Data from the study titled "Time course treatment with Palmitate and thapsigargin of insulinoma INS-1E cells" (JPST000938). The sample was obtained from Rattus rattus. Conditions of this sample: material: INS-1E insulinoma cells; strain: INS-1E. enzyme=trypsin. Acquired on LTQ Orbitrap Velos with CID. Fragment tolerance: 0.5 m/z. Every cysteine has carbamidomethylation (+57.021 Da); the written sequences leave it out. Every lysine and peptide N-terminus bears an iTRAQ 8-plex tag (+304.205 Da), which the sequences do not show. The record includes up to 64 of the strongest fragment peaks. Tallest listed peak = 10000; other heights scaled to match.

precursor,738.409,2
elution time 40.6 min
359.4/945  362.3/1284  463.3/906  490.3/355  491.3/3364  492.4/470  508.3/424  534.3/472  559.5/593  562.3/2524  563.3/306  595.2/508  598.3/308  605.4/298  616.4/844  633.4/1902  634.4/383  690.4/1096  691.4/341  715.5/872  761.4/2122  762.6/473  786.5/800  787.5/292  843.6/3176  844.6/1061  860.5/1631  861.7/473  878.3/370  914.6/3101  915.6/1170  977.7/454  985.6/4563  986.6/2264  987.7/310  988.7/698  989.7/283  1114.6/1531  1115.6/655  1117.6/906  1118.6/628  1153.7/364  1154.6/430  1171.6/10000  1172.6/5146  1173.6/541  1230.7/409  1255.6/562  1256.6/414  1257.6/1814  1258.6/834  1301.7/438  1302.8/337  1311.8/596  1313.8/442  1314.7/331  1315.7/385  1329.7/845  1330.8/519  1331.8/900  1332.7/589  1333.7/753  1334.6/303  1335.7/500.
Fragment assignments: {"y3 +LAR": 359.4, "y5 +QE": 616.4, "y6 +V": 715.5, "y7 +A": 786.5, "y8 +G": 843.6, "y9 +A": 914.6, "y10 +A": 985.6, "y11 +E": 1114.6, "b1 +G": 362.3, "b2 +E": 491.3, "b3 +A": 562.3, "b4 +A": 633.4, "b5 +G": 690.4, "b6 +A": 761.4, "b7 +V": 860.5, "b8 +Q": 988.7, "b9 +E": 1117.6, "b10 +L": 1230.7, "b11 +A": 1301.7, "y5-H2O": 598.3, "a2": 463.3, "a3": 534.3, "a4": 605.4, "b2 isotope": 492.4, "b3 isotope": 563.3, "b4 isotope": 634.4, "b5 isotope": 691.4, "b6 isotope": 762.6, "y7 isotope": 787.5, "y8 isotope": 844.6, "b7 isotope": 861.7, "y9 isotope": 915.6, "y10 isotope": 986.6, "b8 isotope": 989.7, "y11 isotope": 1115.6, "b9 isotope": 1118.6, "b11 isotope": 1302.8}
Putative peptide: GEAAGAVQELAR - 99%
Molecular formula: C55[13C]7H106N19[15N]O21; Bond coverage: 11 of 11; Protein: ProSAAS (Pcsk1n, Q9QXU9); Protein positions: 66-77; Observed mass: 1474.803 Da